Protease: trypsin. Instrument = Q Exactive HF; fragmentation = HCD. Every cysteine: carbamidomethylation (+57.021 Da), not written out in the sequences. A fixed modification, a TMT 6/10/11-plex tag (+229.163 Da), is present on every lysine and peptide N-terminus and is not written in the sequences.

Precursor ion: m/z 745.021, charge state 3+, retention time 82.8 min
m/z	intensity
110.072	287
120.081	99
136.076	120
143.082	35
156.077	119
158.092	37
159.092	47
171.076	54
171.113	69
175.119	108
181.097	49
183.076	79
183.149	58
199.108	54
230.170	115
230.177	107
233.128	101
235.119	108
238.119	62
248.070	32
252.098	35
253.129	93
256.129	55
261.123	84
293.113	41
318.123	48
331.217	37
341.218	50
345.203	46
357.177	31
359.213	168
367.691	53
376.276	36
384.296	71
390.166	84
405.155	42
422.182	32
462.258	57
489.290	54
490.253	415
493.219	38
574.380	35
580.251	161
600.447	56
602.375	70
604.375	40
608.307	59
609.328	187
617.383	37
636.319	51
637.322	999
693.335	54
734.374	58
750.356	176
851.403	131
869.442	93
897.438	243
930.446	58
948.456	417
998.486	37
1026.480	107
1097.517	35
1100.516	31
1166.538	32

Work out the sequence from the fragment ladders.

A precursor at m/z 745.021 with charge 3+ means a neutral mass of 2232.041 Da.

y ions: C-terminus first, starting mass water plus a proton (19.018):
y1 175.119: +156.101 = R
y3 422.182: +247.063 = a gap, perhaps C(+57.02) + S
y4 493.219: +71.037 = A
y5 580.251: +87.032 = S
y6 693.335: +113.084 = L/I
y7 750.356: +57.021 = G
y8 851.403: +101.047 = T
y9 948.456: +97.053 = P
Step from the final y ion to the whole peptide (MH+): 1284.59 = an unassigned stretch

Take a proton (1.007) as the start and read the b series from the N-terminus:
b1 359.213: +358.206 = E with the terminal +229.16
b2 490.253: +131.040 = M
b3 637.322: +147.069 = F
b4 734.374: +97.052 = P
b5 897.438: +163.064 = Y
b6 1026.480: +129.042 = E
b7 1097.517: +71.037 = A

Across the two ladders, b 1097.517 to the complement of y 948.456: 188.08 = a gap, perhaps S + T

Result: EMFPYEA<gap 188.08>PTGLSA<gap 247.063>R, incomplete where a mass is shown. Leu and Ile weigh the same, so both are written L.

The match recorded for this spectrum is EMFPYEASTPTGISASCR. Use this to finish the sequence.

Gap 188.08 -> ST (188.080)
Gap 247.063 -> SC[Carbamidomethyl] (247.063)
Total: 2232.039 Da calculated, 2232.041 Da from the precursor.

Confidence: near certain, 99%
Annotation: y1 at 175.119 | y3 at 422.182 | y4 at 493.219 | y5 at 580.251 | y6 at 693.335 | y7 at 750.356 | y8 at 851.403 | y9 at 948.456 | b1 at 359.213 | b2 at 490.253 | b3 at 637.322 | b4 at 734.374 | b5 at 897.438 | b6 at 1026.480 | b7 at 1097.517 | y1-NH3 at 158.092 | y2-NH3 at 318.123 | y3-NH3 at 405.155 | y9-H2O at 930.446 | b8-H2O at 1166.538 | a1 at 331.217 | a2 at 462.258 | a3 at 609.328 | a5 at 869.442 | a6 at 998.486 | int. GI at 171.113 | int. TP-H2O at 181.097 | int. TP at 199.108 | int. PY-CO at 233.128 | int. PTG-H2O at 238.119 | int. SC at 248.070 | int. PTG at 256.129 | int. PY at 261.123 | int. YE at 293.113 | int. ASTP at 357.177 | int. PYE at 390.166 | imm. F at 120.081 | imm. Y at 136.076 | intact tag at 230.170